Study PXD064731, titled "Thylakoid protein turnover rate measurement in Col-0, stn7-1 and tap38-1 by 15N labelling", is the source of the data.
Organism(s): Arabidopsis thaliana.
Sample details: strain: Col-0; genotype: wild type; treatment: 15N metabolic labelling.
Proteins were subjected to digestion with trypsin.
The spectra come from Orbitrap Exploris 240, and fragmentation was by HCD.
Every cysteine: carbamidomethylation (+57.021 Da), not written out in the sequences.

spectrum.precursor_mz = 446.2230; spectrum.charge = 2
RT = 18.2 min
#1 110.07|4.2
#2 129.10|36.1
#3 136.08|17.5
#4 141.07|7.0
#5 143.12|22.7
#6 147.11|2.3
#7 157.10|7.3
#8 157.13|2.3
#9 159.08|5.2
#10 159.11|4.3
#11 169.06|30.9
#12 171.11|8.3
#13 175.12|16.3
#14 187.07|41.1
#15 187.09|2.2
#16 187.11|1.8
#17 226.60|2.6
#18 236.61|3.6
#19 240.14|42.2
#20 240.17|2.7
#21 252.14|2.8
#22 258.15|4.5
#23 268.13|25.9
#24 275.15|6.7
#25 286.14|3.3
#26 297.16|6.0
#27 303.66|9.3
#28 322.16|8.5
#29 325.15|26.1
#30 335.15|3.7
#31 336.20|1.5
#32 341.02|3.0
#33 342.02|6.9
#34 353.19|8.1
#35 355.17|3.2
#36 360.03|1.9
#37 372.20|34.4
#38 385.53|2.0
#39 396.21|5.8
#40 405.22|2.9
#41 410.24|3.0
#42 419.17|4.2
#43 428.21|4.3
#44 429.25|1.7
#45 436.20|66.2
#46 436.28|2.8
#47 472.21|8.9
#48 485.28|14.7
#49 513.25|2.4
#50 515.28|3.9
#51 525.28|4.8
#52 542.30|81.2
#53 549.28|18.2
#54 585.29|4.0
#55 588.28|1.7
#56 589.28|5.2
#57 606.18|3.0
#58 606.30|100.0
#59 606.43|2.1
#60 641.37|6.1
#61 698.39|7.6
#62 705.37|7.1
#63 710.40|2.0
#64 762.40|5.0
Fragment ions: 175.12: y1, 322.16: y2, 436.20: y3, 549.28: y4, 275.15: y4 2+, 606.30: y5, 303.66: y5 2+, 705.37: y6, 353.19: y6 2+, 762.40: y7, 187.07: b2, 286.14: b3, 258.15: y2-CH4SO, 372.20: y3-CH4SO, 419.17: y3-NH3, 485.28: y4-CH4SO, 542.30: y5-CH4SO, 589.28: y5-NH3, 641.37: y6-CH4SO, 169.06: b2-H2O, 268.13: b3-H2O, 325.15: b4-H2O, 159.08: a2, 129.10: int(GV-CO), 143.12: int(GL-CO), 157.10: int(GV), 171.11: int(GL)
What it could be: {"EGVGLNM(+15.99)R": "99%"}
Calculated mass: 890.4280 Da; Share of listed intensity explained: 77%; Cleavages seen: 7 of 7; Residues the ladder does not order: none